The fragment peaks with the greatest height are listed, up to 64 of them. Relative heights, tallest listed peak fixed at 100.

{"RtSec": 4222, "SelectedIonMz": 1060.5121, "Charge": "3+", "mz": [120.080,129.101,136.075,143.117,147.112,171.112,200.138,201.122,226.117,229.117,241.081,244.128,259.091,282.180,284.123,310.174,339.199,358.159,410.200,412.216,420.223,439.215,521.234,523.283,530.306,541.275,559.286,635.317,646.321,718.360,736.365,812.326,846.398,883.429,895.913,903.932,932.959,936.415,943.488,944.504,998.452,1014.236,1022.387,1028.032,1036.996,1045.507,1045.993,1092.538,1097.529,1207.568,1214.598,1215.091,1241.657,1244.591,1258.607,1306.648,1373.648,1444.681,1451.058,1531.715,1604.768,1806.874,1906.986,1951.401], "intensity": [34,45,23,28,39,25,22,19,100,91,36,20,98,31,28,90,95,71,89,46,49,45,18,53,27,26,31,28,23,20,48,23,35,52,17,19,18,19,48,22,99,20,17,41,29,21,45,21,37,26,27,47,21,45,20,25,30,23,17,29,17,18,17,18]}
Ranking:
1. [Gln->pyro-Glu]-QVVEEPSPQLPADKFSAEFVDFTSQC[Carbamidomethyl]LK	0.99
Formula: C143H215N33O47S | Calculated mass: 3178.5169 Da | Mass error: -0.8 ppm | Share of listed intensity explained: 58% | Cleavages seen: 18 of 27 | Protein's organism: Homo sapiens | Neutral mass: 3178.514 Da
Identified fragments:
120.080  imm F
129.101  y(1)-H2O
147.112  y(1)
282.180  a(3)
284.123  int PAD
310.174  b(3)
339.199  int PQL
358.159  int VEE
410.200  int PSPQ
412.216  int PADK
420.223  y(3)
439.215  b(4)
523.283  int PSPQL
559.286  int PADKF
635.317  y(5)
718.360  y(6)-H2O
736.365  y(6)
883.429  y(7)
903.932  b(17)^2
998.452  y(8)
1036.996  y(18)-NH3^2
1045.507  y(18)^2
1097.529  y(9)
1214.598  y(21)^2
1215.091  y(21)^2 13C
1244.591  y(10)
1258.607  b(12)
1306.648  y(23)^2
1373.648  b(13)
1444.681  y(12)
1531.715  y(13)
1806.874  b(17)

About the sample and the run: The biological source of the sample is Homo sapiens. Sample conditions: clinical group: histologically normal; time: fetal; material: heart; extract: basic reversed-phase peptide fractionation; method: basic reversed-phase fractionation, LTQ Orbitrap Elite; fraction: 10. Proteolysis was carried out with trypsin. Peptides were fragmented with HCD.